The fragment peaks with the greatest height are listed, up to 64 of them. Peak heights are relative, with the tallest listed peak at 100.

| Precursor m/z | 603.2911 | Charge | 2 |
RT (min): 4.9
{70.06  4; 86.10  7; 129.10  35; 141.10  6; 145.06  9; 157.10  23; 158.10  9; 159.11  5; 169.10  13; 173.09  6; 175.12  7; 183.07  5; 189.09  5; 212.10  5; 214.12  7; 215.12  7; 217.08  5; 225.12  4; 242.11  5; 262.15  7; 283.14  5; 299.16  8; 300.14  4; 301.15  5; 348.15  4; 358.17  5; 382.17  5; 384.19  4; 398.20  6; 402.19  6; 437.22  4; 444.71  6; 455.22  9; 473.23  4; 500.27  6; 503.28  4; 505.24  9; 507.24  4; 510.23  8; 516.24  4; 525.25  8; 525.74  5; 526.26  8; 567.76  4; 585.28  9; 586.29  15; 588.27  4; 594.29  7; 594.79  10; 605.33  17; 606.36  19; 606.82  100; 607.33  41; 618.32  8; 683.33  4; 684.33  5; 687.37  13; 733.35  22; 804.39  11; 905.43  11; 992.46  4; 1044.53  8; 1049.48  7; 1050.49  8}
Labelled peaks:
175.12	y1 +R
262.15	y2 +S
505.24	y4 +DQ
618.32	y5 +L
733.35	y6 +D
804.39	y7 +A
905.43	y8 +T
992.46	y9 +S
1049.48	y10 +G
525.25	y10++
157.10	b2 +GV
214.12	b3 +G
301.15	b4 +S
402.19	b5 +T
473.23	b6 +A
358.17	y6-H2O++
444.71	y8-NH3++
516.24	y10-H2O++
283.14	b4-H2O
384.19	b5-H2O
455.22	b6-H2O
683.33	b8-H2O
129.10	a2
594.29	p-H2O++
594.79	p-NH3++
86.10	L/I immonium
Possible peptides:
* GVGSTADLDQSR (confidence 0.90)
Modified residues: none
Formula: C47H80N16O21
Precursor mass error: -0.6 ppm
Intensity explained: 37%
Backbone bonds with an ion: 9 of 11

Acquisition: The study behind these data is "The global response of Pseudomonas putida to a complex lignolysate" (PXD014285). The biological material was derived from Pseudomonas putida KT2440. Pseudomonas putida KT2440 was grown on a lignin-derived liquor from sorghum biomass (BCD liquor) and on a model aromatic compound to compare global protein responses. Proteomics of cell pellets was compared across culture conditions and growth times. Cell pellet proteins extracted, quantified by BioRad DC assay, reduced, alkylated, trypsin digested; 20 ug peptides analysed on Agilent 1290 UHPLC coupled to 6550 iFunnel Q-TOF. Experimental condition: strain: KT2440; material: cell pellet; time: 10 hours. Protein cleavage by trypsin. The mass spectrometer used for acquisition was 6550 iFunnel Q-TOF LC/MS.